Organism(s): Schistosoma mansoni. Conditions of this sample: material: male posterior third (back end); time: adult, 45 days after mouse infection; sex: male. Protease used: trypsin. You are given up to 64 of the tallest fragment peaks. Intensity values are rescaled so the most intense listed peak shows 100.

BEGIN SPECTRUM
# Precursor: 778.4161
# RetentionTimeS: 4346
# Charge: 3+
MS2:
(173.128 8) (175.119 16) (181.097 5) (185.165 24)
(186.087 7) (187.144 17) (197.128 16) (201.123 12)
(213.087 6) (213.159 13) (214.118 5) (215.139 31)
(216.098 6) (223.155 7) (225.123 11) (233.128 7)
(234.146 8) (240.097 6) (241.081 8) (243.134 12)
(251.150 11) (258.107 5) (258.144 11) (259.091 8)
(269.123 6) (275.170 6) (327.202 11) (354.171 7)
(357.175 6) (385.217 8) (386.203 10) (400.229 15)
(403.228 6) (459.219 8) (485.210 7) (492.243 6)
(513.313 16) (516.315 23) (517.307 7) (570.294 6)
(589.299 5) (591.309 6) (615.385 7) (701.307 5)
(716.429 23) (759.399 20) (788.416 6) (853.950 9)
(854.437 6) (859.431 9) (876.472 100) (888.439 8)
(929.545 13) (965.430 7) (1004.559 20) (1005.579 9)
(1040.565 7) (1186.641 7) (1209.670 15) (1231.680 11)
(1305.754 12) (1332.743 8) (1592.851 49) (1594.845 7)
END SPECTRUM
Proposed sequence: LVNATQNPYTNIKPHELPQR (99%)
Mods: none
Molecular formula: C103H165N31O31
Theoretical neutral mass: 2332.2288 Da
Mass error: -1.0 ppm
Explained intensity: 41%
Bonds covered: 11 of 19
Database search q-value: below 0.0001
Source protein: Putative alpha-actinin (G4VBW4)
Protein's organism: Schistosoma mansoni
Order taken from the database: L1-V2, A4-Q6, P8-Y9, N11-I12, P14-E16, P18-Q19
Fragment annotation: 175.119 = y1, 400.229 = y3, 513.313 = y4, 876.472 = y7, 1004.559 = y8, 1231.680 = y10, 1332.743 = y11, 1592.851 = y13, 853.950 = y14^2, 213.159 = b2, 327.202 = b3, 788.416 = y13-NH3^2, 185.165 = a2, 386.203 = internal VNAT, 492.243 = internal YTNI, 589.299 = internal PYTNI
Likely interfering peptide: ELEEQNVTVLQQK [z=2] - 243.134 = b2, 275.170 = y2, 403.228 = y3, 516.315 = y4, 615.385 = y5, 716.429 = y6, 929.545 = y8, 1186.641 = y10